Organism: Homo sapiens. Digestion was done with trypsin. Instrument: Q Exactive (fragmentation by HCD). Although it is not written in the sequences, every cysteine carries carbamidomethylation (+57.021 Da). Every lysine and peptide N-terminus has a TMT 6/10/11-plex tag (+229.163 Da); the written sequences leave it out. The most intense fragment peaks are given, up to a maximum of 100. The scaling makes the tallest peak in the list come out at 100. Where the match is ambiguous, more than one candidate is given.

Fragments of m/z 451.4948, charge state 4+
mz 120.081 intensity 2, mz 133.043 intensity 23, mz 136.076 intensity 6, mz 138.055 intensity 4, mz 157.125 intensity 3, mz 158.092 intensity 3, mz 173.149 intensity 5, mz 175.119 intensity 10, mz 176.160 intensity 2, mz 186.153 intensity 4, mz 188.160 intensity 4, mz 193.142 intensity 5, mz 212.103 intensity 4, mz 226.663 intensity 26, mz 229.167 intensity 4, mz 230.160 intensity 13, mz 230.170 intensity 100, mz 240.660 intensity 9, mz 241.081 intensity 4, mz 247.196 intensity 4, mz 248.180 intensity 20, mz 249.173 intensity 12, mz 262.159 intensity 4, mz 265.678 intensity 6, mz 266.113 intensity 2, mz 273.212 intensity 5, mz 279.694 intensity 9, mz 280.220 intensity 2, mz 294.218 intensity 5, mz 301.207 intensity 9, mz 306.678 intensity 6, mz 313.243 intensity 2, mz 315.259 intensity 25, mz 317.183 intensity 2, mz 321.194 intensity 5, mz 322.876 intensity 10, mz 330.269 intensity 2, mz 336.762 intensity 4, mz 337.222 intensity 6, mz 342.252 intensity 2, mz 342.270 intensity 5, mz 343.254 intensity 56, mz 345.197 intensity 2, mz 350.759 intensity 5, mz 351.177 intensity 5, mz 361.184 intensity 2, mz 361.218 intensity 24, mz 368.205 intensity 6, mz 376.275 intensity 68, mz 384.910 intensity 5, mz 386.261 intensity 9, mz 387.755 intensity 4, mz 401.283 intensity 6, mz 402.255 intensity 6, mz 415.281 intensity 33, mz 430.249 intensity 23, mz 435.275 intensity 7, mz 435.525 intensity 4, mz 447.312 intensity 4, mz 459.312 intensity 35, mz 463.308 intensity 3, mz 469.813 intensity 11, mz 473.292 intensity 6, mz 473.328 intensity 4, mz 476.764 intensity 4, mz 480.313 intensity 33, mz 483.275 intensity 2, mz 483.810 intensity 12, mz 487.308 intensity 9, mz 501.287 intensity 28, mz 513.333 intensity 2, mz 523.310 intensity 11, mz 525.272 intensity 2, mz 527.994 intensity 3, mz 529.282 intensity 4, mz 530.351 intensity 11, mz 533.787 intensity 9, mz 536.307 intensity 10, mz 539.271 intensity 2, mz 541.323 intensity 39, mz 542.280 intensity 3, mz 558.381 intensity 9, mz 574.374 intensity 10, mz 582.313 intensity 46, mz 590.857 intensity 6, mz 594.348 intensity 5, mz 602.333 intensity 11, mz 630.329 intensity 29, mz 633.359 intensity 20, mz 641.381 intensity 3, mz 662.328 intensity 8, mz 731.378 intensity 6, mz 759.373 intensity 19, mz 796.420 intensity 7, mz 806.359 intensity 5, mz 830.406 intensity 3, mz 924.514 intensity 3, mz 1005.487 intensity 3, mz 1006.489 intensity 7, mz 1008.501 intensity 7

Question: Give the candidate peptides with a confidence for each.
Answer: IHCPNRYPCK
Chance of being right: 0.99
Close rivals: none

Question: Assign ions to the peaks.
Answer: immonium C(cam) = 133.04 | immonium Y = 136.08 | intact tag = 230.17 | b2^2+ = 240.66 | a1 = 315.26 | y3^2+ = 317.18 | b1 = 343.25 | int PNR = 368.21 | y1 = 376.28 | y5^2+ = 476.76 | b2 = 480.31 | y6-NH3^2+ = 525.27 | y6^2+ = 533.79 | y2 = 536.31 | y7^2+ = 582.31 | y3 = 633.36 | y8^2+ = 662.33 | y4 = 796.42

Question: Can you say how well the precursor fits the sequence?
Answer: The calculated value is m/z 451.4944, and the resulting error is +0.8 ppm.